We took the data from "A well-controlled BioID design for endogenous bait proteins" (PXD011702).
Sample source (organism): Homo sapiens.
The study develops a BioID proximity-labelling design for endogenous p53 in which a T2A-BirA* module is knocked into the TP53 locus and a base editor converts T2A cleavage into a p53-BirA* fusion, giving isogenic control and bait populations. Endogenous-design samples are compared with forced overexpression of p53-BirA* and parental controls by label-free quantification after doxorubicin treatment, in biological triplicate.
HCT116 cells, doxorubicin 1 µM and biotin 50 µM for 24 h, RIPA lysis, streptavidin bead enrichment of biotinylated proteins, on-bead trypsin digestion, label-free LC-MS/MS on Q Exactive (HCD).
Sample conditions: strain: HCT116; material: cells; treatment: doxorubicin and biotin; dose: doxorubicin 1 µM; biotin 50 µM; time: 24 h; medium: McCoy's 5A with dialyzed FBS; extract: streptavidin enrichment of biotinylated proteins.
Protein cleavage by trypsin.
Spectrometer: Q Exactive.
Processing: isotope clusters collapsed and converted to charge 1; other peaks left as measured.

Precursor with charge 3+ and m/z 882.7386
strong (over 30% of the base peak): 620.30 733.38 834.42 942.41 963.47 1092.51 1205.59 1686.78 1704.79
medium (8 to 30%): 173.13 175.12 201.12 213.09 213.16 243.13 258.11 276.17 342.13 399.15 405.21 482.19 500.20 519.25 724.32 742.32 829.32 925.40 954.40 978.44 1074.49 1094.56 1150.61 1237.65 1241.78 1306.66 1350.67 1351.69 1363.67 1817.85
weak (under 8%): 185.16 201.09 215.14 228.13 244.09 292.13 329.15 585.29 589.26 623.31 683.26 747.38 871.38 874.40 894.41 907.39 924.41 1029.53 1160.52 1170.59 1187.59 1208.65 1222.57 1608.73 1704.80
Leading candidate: AEQENQELPDEGTLEETLTNETR - 0.99
Modified residues: none; Monoisotopic mass: 2645.1940 Da; Matched intensity: 72%; Precursor neutral mass: 2645.194 Da
Assignments: y1 at 175.12; b2 at 201.09; internal PD at 213.09; internal TL at 215.14; internal EL at 243.13; internal EN at 244.09; internal EQ at 258.11; y2 at 276.17; b3 at 329.15; internal PDE at 342.13; internal PDEG at 399.15; y3 at 405.21; internal PDEGT at 500.20; y4 at 519.25; y5 at 620.30; b6-NH3 at 683.26; y6 at 733.38; b7 at 829.32; y7 at 834.42; b8-H2O at 924.41; b8-NH3 at 925.40; b8 at 942.41; y8 at 963.47; y9-H2O at 1074.49; y9 at 1092.51; y10-H2O at 1187.59; y10 at 1205.59; y11 at 1306.66; y12 at 1363.67; y15-H2O at 1686.78; y15 at 1704.79; y16 at 1817.85